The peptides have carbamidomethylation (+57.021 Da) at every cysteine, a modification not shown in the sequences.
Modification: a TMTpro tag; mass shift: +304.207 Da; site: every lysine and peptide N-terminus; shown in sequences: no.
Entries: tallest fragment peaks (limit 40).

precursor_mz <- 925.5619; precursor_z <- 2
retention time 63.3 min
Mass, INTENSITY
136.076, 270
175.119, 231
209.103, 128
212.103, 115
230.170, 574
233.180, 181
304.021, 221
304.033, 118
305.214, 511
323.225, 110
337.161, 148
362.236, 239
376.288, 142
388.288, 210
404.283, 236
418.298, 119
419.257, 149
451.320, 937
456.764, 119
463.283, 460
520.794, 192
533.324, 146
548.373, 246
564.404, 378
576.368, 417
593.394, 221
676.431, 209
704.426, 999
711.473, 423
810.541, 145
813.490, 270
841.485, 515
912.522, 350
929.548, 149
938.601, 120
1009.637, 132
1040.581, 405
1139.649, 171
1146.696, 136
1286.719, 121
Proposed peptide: GTLQHAQVFLK (confidence 0.99)
Mods: only the fixed ones
Molecular formula: C73[13C]14H142N18[15N]4O21
Precursor mass error: +1.2 ppm
Bond coverage: 10 of 10
Protein: Cystathionine gamma-lyase (Cth, P18757)
Protein positions: 319-329
Protein's organism: Rattus norvegicus
Fragment annotation: int HA (209.10), cleaved tag (305.21), int QHA (337.16), b1 (362.24), y1 (451.32), b6(2+) (456.76), b2 (463.28), b7(2+) (520.79), a3 (548.37), y2 (564.40), b3 (576.37), a4 (676.43), b4 (704.43), y3 (711.47), y4 (810.54), a5 (813.49), b5 (841.49), b6 (912.52), y5 (938.60), y6 (1009.64), b7 (1040.58), b8 (1139.65), y7 (1146.70), b9 (1286.72)

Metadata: This one is from Rattus norvegicus. Sample conditions: strain: Wistar (RjHan:WI), male; material: liver; fraction: 2. The proteins underwent trypsin digestion. Spectra from Q Exactive HF, fragmentation method HCD.